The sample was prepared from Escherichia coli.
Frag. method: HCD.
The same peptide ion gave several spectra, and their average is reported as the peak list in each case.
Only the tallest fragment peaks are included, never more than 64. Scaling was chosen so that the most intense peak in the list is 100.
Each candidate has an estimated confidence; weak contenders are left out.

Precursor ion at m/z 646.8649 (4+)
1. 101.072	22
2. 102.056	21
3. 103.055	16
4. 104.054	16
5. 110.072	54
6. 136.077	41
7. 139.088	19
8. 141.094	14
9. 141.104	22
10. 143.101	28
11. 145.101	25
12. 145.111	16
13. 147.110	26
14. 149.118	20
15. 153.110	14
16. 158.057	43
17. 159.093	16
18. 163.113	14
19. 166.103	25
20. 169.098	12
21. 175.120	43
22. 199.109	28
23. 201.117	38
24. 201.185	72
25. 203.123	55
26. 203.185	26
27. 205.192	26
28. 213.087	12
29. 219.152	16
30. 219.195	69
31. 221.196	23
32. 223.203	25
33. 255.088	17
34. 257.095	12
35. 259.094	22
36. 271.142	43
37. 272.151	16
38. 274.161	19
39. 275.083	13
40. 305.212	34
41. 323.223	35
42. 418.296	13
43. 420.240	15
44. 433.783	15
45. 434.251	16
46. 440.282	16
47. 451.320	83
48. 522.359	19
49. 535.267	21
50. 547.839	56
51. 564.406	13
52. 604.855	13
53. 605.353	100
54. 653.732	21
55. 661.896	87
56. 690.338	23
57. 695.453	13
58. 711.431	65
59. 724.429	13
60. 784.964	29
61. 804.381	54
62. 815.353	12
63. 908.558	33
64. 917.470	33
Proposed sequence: [iTRAQ8plex]-EK[iTRAQ8plex]LDN[Deamidated]LVFVINC[Carbamidomethyl]NLQR
Confidence in the match: near certain
PTMs: an iTRAQ 8-plex tag on the N-terminus, an iTRAQ 8-plex tag on K2, deamidation on N5 and carbamidomethylation on C12
Chemical formula: C100[13C]14H190N30[15N]2O33S
Calculated mass: 2583.4304 Da
Cleavages seen: 10 of 15
Fragment ions: {"175.12": "y1", "690.34": "y5", "804.38": "y6", "917.47": "y7", "433.78": "b2++", "547.84": "b4++", "605.35": "b5++", "661.90": "b6++", "711.43": "b7++", "784.96": "b8++", "101.07": "immonium Q", "102.06": "immonium E", "305.21": "cleaved tag"}